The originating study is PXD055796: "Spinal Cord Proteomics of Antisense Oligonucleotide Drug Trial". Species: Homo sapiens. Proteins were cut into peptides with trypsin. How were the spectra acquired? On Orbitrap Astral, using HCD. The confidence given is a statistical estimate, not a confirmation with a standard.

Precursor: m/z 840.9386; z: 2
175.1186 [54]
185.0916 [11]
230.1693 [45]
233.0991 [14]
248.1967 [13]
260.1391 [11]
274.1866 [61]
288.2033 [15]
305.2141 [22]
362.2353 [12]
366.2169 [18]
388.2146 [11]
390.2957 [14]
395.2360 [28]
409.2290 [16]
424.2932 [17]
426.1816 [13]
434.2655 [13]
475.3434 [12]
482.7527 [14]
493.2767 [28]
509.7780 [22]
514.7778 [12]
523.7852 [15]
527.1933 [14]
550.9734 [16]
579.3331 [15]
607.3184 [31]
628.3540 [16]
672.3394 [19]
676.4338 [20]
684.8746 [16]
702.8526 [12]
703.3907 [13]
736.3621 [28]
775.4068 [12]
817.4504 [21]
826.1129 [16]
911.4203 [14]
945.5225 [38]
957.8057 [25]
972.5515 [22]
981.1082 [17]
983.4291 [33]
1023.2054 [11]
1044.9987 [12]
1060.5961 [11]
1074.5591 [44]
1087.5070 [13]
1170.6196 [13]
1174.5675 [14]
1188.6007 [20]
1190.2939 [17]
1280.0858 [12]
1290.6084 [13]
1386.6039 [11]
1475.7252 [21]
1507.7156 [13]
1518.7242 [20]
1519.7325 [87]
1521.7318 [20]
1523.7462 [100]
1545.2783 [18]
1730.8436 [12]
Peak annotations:
175.1186 y1
274.1866 y2
305.2141 tag ion
362.2353 b1
493.2767 b2
607.3184 b3
672.3394 internal PIQTMT
736.3621 y6
817.4504 b5
1074.5591 y9
1188.6007 y10
Best candidate: [+304.2071]-GMNPIQTMTEVR
Estimated confidence: 0.99
Competing matches: nothing close
PTMs: a TMTpro tag on the N-terminus
Calculated mass: 1679.8660 Da
Explained intensity: 25%
Taxon: Homo sapiens
Neutral mass: 1679.863 Da
Peptide ends: one end was not made by the enzyme
Stretches of unproven order: P4-I5, T7-E10